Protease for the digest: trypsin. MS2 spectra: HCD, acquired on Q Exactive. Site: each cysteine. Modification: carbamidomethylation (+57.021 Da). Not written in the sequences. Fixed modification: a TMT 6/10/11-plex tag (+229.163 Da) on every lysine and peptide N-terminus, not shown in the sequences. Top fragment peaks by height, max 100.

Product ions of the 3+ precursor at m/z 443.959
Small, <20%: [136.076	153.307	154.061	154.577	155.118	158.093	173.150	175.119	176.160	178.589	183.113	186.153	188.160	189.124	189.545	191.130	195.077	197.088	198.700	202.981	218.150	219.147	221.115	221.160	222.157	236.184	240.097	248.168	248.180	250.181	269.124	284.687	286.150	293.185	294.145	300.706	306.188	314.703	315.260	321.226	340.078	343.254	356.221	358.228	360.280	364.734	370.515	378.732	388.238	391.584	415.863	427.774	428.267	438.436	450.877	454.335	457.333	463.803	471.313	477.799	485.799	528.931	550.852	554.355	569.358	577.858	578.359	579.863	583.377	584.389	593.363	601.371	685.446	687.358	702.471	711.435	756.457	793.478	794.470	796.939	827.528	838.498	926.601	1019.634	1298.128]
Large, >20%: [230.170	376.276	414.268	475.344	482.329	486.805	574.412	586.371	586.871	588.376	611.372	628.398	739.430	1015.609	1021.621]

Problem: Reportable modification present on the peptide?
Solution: No.

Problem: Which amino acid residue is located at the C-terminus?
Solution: Lysine (K).

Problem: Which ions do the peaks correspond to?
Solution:
230.170	cleaved tag
250.181	b2++
306.188	b3-NH3++
314.703	b3++
315.260	a1+
343.254	b1+
376.276	y1+
378.732	b4++
428.267	b5++
457.333	y2-H2O+
475.344	y2+
477.799	b6++
482.329	b2-NH3+
485.799	y6-NH3++
574.412	y3+
611.372	b3-NH3+
628.398	b3+
685.446	y4-NH3+
702.471	y4+
739.430	b4-NH3+
756.457	b4+
838.498	b5-NH3+

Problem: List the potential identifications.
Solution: LREQVVK - firm, 99%

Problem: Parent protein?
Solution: Aldo-keto reductase family 1 member B1 (AKR1B1, P15121), residues 63 to 69.